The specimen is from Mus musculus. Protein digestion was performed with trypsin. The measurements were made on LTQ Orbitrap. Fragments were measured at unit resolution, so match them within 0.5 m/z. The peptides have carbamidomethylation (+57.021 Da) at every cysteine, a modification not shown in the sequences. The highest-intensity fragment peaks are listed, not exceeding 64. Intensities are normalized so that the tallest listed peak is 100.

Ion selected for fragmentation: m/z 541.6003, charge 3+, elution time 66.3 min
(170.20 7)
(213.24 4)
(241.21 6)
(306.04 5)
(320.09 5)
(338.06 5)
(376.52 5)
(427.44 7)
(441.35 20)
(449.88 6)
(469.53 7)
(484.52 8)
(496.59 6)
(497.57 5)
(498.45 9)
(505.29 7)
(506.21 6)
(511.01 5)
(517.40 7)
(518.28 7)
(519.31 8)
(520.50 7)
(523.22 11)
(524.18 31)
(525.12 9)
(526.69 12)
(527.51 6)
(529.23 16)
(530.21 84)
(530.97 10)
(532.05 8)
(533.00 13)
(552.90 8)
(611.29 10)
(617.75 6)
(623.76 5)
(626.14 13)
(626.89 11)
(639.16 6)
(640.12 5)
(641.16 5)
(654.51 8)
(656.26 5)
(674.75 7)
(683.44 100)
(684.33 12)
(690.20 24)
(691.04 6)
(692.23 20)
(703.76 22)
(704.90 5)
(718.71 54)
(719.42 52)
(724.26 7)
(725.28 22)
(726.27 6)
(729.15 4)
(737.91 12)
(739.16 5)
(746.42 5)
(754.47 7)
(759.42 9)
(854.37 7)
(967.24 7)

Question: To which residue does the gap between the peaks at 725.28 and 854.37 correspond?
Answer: Observed difference: 129.09. Matching residue: glutamate (E). Residue mass: 129.04.

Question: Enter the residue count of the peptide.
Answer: 13 residues.

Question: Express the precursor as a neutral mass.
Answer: Evaluating 3 × (m/z − 1.00728) gives 1621.779 Da.

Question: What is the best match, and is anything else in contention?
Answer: WANFHLENSGWQK[Label:13C(6)] (0.99)

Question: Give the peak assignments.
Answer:
524.18  y4
611.29  y5
725.28  y6
854.37  y7
484.52  y8^2
552.90  y9^2
626.14  y10^2
683.44  y11^2
718.71  y12^2
519.31  b4
656.26  b5
639.16  b5-NH3
525.12  y4+i
726.27  y6+i

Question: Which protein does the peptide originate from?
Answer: Plastin-3 (Pls3, Q99K51), residues 276 to 288.

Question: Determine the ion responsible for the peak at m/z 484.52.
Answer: m/z 484.52 is due to y8^2, that is, the last 8 residues (LENSGWQK), charge 2+.